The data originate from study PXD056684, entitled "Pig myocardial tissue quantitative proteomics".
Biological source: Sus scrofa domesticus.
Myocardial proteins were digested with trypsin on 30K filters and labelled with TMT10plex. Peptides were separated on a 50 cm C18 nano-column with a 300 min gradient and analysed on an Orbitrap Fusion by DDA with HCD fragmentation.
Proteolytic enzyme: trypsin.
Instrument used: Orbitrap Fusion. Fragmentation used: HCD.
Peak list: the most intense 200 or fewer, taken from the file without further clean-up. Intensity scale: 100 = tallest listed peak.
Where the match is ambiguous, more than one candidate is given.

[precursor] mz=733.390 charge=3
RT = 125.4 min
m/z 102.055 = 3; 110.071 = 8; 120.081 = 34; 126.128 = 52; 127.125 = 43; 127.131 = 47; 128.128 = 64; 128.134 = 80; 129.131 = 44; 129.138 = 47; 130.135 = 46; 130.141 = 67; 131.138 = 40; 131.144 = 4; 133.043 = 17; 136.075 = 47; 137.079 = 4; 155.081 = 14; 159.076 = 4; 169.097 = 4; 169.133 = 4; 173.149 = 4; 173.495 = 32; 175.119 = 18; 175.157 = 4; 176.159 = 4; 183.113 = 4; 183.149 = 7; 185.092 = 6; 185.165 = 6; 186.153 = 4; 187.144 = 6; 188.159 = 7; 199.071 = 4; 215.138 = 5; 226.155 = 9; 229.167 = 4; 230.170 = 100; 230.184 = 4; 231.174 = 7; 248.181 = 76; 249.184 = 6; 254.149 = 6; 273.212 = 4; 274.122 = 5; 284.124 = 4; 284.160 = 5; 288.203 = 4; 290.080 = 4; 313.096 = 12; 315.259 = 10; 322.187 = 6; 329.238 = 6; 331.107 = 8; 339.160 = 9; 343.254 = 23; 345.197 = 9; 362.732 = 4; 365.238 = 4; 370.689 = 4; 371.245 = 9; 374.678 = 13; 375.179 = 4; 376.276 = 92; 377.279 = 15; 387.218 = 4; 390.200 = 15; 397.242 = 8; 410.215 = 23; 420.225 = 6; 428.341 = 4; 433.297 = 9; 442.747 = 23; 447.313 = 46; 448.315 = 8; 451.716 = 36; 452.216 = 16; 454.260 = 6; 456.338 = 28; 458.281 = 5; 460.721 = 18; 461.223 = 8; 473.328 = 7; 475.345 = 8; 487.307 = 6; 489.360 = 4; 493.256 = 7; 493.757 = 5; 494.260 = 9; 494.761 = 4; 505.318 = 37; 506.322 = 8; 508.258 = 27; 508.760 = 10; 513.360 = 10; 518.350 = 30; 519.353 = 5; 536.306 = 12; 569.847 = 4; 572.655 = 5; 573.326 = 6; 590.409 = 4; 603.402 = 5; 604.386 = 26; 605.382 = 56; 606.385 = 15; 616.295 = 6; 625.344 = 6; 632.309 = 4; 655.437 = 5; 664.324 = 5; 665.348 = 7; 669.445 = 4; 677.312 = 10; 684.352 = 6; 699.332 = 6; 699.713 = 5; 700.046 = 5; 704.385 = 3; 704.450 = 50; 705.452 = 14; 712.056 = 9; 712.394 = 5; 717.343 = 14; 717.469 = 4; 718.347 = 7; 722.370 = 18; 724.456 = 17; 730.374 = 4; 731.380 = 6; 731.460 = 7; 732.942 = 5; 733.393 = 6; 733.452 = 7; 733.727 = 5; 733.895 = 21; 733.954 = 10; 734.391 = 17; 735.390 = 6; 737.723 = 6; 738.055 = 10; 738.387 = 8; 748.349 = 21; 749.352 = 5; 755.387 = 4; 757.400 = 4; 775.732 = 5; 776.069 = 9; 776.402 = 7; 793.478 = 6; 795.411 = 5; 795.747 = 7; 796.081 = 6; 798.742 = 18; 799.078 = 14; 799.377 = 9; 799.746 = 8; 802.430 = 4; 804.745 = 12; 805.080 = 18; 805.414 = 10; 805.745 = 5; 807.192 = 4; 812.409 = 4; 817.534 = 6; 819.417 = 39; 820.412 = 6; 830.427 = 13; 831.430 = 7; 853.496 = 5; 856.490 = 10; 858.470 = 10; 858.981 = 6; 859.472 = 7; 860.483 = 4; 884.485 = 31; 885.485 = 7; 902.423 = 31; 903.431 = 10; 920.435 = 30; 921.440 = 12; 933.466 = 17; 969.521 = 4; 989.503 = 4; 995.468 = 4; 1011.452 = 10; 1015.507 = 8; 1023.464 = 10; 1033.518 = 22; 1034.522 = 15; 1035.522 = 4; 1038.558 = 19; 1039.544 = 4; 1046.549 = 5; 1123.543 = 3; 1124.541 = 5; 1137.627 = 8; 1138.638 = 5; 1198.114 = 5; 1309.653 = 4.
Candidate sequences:
  [TMT6plex]-ADM[Oxidation]GGAATIC[Carbamidomethyl]STIVSAAK[TMT6plex] [almost certain, 99%]
Mods: a TMT 6/10/11-plex tag on the N-terminus, oxidation on M3, carbamidomethylation on C10 and a TMT 6/10/11-plex tag on K18; Elemental formula: C86[13C]8H162N22[15N]2O31S2; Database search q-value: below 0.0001; Neutral mass: 2197.148 Da; Residues the ladder does not order: A1-G5, A7-T8, C10-T12
Fragment assignments:
- 126.13: reporter
- 127.13: reporter
- 127.13: reporter
- 128.13: reporter
- 128.13: reporter
- 129.13: reporter
- 129.14: reporter
- 130.14: reporter
- 130.14: reporter
- 131.14: reporter
- 131.14: reporter
- 133.04: imm C(cam)
- 230.17: cleaved tag
- 231.17: cleaved tag 13C
- 273.21: a1
- 376.28: y1
- 377.28: y1 13C
- 447.31: y2
- 448.32: y2 13C
- 518.35: y3
- 519.35: y3 13C
- 605.38: y4
- 606.39: y4 13C
- 677.31: b5
- 684.35: b6-CH4SO
- 704.45: y5
- 705.45: y5 13C
- 712.06: prec-CH4SO³⁺
- 712.39: prec-CH4SO³⁺ 13C
- 733.39: prec³⁺
- 733.73: prec³⁺ 13C
- 748.35: b6
- 749.35: b6 13C
- 755.39: b7-CH4SO
- 817.53: y6
- 902.42: b8-H2O
- 903.43: b8-H2O 13C
- 920.44: b8
- 921.44: b8 13C
- 969.52: b9-CH4SO
- 1015.51: b9-H2O
- 1033.52: b9
- 1034.52: b9 13C
- 1035.52: b9 13C2